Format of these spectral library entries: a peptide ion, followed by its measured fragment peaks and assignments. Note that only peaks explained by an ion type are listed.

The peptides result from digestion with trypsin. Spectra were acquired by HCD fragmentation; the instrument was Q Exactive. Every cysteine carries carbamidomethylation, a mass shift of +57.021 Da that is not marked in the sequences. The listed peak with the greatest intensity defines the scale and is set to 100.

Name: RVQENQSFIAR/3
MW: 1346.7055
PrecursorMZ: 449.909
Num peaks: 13
120.081 48 b(2)-NH3++
175.119 100 y(1)
228.181 14 a(2)
229.129 14 y(2)-NH3
246.155 47 y(2)
256.176 35 b(2)
359.239 60 y(3)
384.235 59 b(3)
485.281 14 a(4)
506.307 66 y(4)
513.279 36 b(4)
593.340 62 y(5)
627.318 35 b(5)
Probability: 0.99

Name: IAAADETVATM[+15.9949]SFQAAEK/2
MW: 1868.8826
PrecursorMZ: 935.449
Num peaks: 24
129.103 21 y(1)-H2O
143.082 31 int. AA
147.113 23 y(1)
185.128 100 b(2)
245.077 25 int. DE
256.165 79 b(3)
258.108 37 int. AAD
258.143 15 y(2)-H2O
316.114 21 int. ADE
329.146 27 int. AAAD
347.192 31 y(3)
418.228 57 y(4)
546.289 27 y(5)
654.297 32 b(7)-H2O
693.349 26 y(6)
780.383 34 y(7)
964.468 46 y(9)-CH4SO
1028.466 31 y(9)
1035.508 55 y(10)-CH4SO
1099.501 73 y(10)
1198.572 33 y(11)
1235.616 20 y(12)-CH4SO
1299.618 25 y(12)
1543.708 21 y(14)
Probability: 0.99

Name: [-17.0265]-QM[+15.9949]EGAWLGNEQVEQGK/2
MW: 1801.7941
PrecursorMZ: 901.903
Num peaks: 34
129.102 7 y(1)-H2O
147.113 4 y(1)
159.091 8 immonium W
195.076 6 b(2)-CH4SO
204.134 22 y(2)
259.074 43 b(2)
314.180 8 y(3)-H2O
315.164 8 y(3)-NH3
332.192 16 y(3)
381.139 13 b(4)-CH4SO
388.114 9 b(3)
427.128 7 b(4)-H2O
443.223 13 y(4)-H2O
445.138 100 b(4)
461.233 25 y(4)
488.181 10 a(5)
498.164 5 b(5)-H2O
516.175 63 b(5)
560.305 12 y(5)
638.254 12 b(6)-CH4SO
674.258 6 a(6)
684.243 5 b(6)-H2O
688.362 10 y(6)
702.253 27 b(6)
751.336 5 b(7)-CH4SO
799.390 4 y(7)-H2O
815.330 5 b(7)
817.402 7 y(7)
931.442 7 y(8)
971.435 8 y(9)-NH3
988.467 66 y(9)
1084.516 5 y(10)-NH3
1101.552 35 y(10)
1287.628 15 y(11)
Probability: 0.99

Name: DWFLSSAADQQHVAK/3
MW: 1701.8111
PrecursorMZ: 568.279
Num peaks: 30
120.081 59 immonium F
129.102 59 y(1)-H2O
130.087 8 y(1)-NH3
147.113 13 y(1)
159.076 7 int. SA
159.092 10 immonium W
201.123 8 y(2)-NH3
218.150 15 y(2)
228.097 16 int. SSA-H2O
233.165 46 int. FL-CO
246.108 8 int. SSA
261.159 16 int. FL
274.118 100 a(2)
284.103 28 b(2)-H2O
302.113 64 b(2)
317.218 9 y(3)
448.732 9 y(8)++
449.176 9 b(3)
454.277 15 y(4)
484.246 7 y(9)++
527.765 9 y(10)++
571.282 11 y(11)++
582.337 7 y(5)
693.364 7 y(6)-NH3
710.396 11 y(6)
825.428 19 y(7)
896.458 28 y(8)
967.495 13 y(9)
1054.521 10 y(10)
1141.556 20 y(11)
Probability: 0.99

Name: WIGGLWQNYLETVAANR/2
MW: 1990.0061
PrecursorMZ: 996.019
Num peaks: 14
136.076 39 immonium Y
159.091 100 immonium W
175.119 43 y(1)
272.175 86 a(2)
414.212 33 b(4)
431.236 44 y(4)
631.359 41 y(6)
760.397 42 y(7)
873.481 50 y(8)
1036.532 34 y(9)
1150.586 75 y(10)
1278.641 52 y(11)
1464.715 83 y(12)
1691.829 33 y(15)
Probability: 0.90

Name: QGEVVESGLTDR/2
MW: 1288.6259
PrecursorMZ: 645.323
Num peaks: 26
158.092 9 a(2)
168.076 22 b(2)-H2O
169.061 10 b(2)-NH3
175.119 42 y(1)
186.087 19 b(2)
201.124 6 int. EV-CO
229.118 12 int. EV
297.119 24 b(3)-H2O
298.101 32 b(3)-NH3
315.129 40 b(3)
374.166 6 y(3)-NH3
391.191 6 y(3)
396.187 23 b(4)-H2O
397.171 35 b(4)-NH3
414.199 9 b(4)
495.255 6 b(5)-H2O
496.241 6 b(5)-NH3
561.297 21 y(5)
636.314 61 precursor-H2O++
648.329 66 y(6)
759.361 12 y(7)-H2O
777.372 100 y(7)
876.441 85 y(8)
975.510 40 y(9)
1104.542 16 y(10)
1161.573 13 y(11)
Probability: 0.99